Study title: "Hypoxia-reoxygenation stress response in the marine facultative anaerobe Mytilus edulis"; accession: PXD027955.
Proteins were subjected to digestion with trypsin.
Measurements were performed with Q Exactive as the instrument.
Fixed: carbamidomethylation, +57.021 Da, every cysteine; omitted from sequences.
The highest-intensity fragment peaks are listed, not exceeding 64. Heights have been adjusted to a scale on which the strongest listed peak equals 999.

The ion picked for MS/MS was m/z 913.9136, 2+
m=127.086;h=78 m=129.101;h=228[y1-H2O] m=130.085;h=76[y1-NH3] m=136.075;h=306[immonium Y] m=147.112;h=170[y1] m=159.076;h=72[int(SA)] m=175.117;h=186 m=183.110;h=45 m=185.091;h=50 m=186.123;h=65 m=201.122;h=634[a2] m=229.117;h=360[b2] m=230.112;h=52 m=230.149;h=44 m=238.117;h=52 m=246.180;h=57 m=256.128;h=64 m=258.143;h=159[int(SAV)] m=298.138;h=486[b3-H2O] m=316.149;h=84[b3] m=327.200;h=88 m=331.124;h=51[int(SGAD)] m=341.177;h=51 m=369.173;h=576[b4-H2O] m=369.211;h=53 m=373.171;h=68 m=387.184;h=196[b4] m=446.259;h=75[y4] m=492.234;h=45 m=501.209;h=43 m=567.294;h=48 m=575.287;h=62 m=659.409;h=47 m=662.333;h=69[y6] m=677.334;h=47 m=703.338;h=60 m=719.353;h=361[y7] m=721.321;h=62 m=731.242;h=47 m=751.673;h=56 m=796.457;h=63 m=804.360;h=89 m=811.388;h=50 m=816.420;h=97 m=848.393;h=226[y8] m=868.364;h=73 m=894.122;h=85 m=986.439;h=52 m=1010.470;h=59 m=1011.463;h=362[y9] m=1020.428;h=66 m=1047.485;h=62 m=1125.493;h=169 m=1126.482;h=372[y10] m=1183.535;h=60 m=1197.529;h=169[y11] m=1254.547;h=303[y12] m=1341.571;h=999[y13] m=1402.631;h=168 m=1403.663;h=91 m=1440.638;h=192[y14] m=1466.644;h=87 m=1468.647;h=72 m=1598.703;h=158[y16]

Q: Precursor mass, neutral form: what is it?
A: 1825.813 Da. Working: subtract the proton mass 1.00728 from the m/z, then multiply by 2.

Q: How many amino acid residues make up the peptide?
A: It contains 18 residues.

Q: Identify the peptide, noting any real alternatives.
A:
- DISAVSGADYEGSEGELK [99%]

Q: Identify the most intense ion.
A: That's y13 at m/z 1341.571, in other words the last 13 residues (SGADYEGSEGELK), charge 1+.

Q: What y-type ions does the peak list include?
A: y1, y4, y6, y7, y8, y9, y10, y11, y12, y13, y14 and y16.

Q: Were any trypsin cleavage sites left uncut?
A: No missed cleavages.